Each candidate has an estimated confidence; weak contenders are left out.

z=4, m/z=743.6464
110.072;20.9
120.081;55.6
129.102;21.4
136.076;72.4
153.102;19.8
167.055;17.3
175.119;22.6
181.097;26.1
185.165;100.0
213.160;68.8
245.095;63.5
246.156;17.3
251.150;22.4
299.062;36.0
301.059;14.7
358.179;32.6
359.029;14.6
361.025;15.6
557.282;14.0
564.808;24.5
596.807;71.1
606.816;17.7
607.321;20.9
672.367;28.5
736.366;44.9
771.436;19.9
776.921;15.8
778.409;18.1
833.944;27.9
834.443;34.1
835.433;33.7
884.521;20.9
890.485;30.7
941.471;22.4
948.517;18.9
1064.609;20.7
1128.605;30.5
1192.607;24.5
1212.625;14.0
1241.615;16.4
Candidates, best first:
1) IVVDKEHYEVIAGVNIPM[Oxidation]LVETLM[Oxidation]AR (0.90)
Modified residues: oxidation on M18 and oxidation on M24; Molecular formula: C132H219N33O40S2; Calculated mass: 2970.5559 Da; Explained intensity: 73%; Bond coverage: 12 of 25; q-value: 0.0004; From protein: PTS system mannose-specific EIIAB component (manX, P69799); Residues: 80-105; Organism: Escherichia coli; Measured neutral mass: 2970.556 Da; Stretches of unproven order: I1-V2, V3-E9, I11-V14, P17-M18, T22-M24
Fragment matches:
110.072;20.9 = immonium H
120.081;55.6 = none
129.102;21.4 = none
136.076;72.4 = immonium Y
153.102;19.8 = none
167.055;17.3 = none
175.119;22.6 = y1+
181.097;26.1 = none
185.165;100.0 = a2+
213.160;68.8 = b2+
245.095;63.5 = internal PM[Oxidation]
246.156;17.3 = y2+
251.150;22.4 = none
299.062;36.0 = none
301.059;14.7 = none
358.179;32.6 = internal IPM[Oxidation]
359.029;14.6 = none
361.025;15.6 = none
557.282;14.0 = b9++
564.808;24.5 = y10-CH4SO++
596.807;71.1 = y10++
606.816;17.7 = b10++
607.321;20.9 = y5+
672.367;28.5 = y6-CH4SO+
736.366;44.9 = y6+
771.436;19.9 = y7-CH4SO+
776.921;15.8 = b14++
778.409;18.1 = none
833.944;27.9 = b15++
834.443;34.1 = b15++ isotope
835.433;33.7 = y7+
884.521;20.9 = y8-CH4SO+
890.485;30.7 = b16++
941.471;22.4 = none
948.517;18.9 = y8+
1064.609;20.7 = none
1128.605;30.5 = y10-CH4SO+
1192.607;24.5 = y10+
1212.625;14.0 = b10+
1241.615;16.4 = none

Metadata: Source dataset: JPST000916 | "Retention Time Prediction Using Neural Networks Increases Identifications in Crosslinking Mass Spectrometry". Organism of origin: Escherichia coli. The sample: strain: K-12 BW25113; material: cell lysate (soluble high molecular weight proteome); treatment: crosslinked with disuccinimidyl suberate; extract: SEC fractions pooled, SCX and hSAX fractionation; fraction: SCX 18, hSAX 10. The proteins underwent trypsin digestion. Spectrometer: Q Exactive.